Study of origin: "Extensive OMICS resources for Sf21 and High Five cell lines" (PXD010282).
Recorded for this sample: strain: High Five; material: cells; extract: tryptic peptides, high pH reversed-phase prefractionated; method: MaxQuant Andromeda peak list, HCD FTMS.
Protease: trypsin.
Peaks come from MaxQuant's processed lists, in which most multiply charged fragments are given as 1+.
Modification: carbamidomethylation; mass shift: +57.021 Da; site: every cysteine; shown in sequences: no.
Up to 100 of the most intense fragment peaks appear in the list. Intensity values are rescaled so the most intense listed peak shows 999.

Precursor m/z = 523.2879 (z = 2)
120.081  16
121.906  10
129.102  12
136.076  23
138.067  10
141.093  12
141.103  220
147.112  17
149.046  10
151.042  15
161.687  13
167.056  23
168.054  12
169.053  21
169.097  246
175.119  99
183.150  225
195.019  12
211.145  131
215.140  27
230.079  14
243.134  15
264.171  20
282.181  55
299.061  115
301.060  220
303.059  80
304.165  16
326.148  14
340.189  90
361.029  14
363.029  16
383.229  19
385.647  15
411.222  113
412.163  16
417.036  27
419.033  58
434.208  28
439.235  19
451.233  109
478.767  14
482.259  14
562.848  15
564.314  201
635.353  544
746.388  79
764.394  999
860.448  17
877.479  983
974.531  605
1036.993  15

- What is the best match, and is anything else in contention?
  APLEALFER - 0.99

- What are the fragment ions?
  175.12	y1+ +R
304.17	y2+ +E
451.23	y3+ +F
564.31	y4+ +L
635.35	y5+ +A
764.39	y6+ +E
877.48	y7+ +L
974.53	y8+ +P
169.10	b2+ +AP
282.18	b3+ +L
411.22	b4+ +E
482.26	b5+ +A
434.21	y3-NH3+
746.39	y6-H2O+
860.45	y7-NH3+
478.77	y8-H2O++
264.17	b3-H2O+
141.10	a2+
383.23	a4+
183.15	internal PL-CO
211.15	internal PL
215.14	internal LE-CO
243.13	internal LE
340.19	internal PLE
120.08	immonium F